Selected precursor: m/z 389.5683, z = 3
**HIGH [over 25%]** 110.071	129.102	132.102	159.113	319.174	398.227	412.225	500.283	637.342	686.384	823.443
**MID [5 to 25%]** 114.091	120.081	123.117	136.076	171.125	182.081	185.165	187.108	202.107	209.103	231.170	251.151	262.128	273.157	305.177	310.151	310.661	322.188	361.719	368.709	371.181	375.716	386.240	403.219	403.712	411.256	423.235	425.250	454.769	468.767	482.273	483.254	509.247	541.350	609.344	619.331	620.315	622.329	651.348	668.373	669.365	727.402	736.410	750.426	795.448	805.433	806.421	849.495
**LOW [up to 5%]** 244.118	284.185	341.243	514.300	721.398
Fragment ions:
- 132.102: y1 +L
- 231.170: y2 +V
- 187.108: b2 +SV
- 386.240: b4 +KA
- 514.300: b5 +Q
- 686.384: b7 +TA
- 823.443: b8 +H
- 412.225: b8(2+)
- 468.767: b9(2+) +I
- 114.091: y1-18
- 668.373: b7-18
- 805.433: b8-18
- 806.421: b8-17
- 403.219: b8-18(2+)
- 403.712: b8-17(2+)
- 159.113: a2
- 795.448: a8
- 209.103: int AH
- 251.151: int HI
- 310.151: int TAH
- 322.188: int AHI
- 423.235: int TAHI
- 110.071: imm. H
Interpretation: SVKAQTAHIVL
Confidence: 99%
Alternatives: n/a
PTMs: none
Share of listed intensity explained: 54%
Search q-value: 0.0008
From protein: Carbamoyl-phosphate synthase [ammonia], mitochondrial (CPS1, P31327)

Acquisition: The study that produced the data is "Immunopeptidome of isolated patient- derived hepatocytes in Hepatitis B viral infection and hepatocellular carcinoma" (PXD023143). Sample origin: Homo sapiens. The peptides were analyzed without enzymatic digestion. Precursors were fragmented using HCD; instrument: Orbitrap Fusion Lumos.